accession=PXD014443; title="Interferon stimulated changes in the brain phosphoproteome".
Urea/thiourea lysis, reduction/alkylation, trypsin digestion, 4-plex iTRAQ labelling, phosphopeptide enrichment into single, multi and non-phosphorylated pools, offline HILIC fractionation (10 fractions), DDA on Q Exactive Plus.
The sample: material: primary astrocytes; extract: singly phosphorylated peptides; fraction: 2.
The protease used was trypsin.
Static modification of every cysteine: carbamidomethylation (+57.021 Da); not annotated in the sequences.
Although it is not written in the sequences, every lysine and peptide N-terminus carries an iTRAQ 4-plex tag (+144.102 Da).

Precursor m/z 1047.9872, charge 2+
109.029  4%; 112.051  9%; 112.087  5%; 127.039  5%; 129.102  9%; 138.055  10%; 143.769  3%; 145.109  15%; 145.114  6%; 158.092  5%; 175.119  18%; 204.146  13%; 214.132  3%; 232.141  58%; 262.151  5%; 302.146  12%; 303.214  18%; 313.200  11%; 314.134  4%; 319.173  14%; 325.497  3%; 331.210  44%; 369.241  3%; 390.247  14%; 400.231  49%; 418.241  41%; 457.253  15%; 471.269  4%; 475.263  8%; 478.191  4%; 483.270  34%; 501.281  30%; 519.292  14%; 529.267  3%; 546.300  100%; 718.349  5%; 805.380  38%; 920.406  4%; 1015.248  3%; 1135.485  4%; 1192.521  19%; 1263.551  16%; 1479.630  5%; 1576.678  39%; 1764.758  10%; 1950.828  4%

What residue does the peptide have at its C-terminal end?
It is arginine (R).

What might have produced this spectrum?
SVSTPSEAGSQDSGDGAVGSR
Posterior probability: 98%

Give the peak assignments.
175.119 = y1, 262.151 = y2, 319.173 = y3, 546.300 = y6, 718.349 = y8, 805.380 = y9, 920.406 = y10, 1135.485 = y12, 1192.521 = y13, 1263.551 = y14, 1479.630 = y16, 1576.678 = y17, 1764.758 = y19, 232.141 = b1, 331.210 = b2, 418.241 = b3, 519.292 = b4, 158.092 = y1-NH3, 302.146 = y3-NH3, 471.269 = y5-H2O, 529.267 = y6-NH3, 313.200 = b2-H2O, 400.231 = b3-H2O, 501.281 = b4-H2O, 204.146 = a1, 303.214 = a2, 390.247 = a3, 314.134 = internal PSE, 112.087 = imm. R-NH3, 145.109 = cleaved tag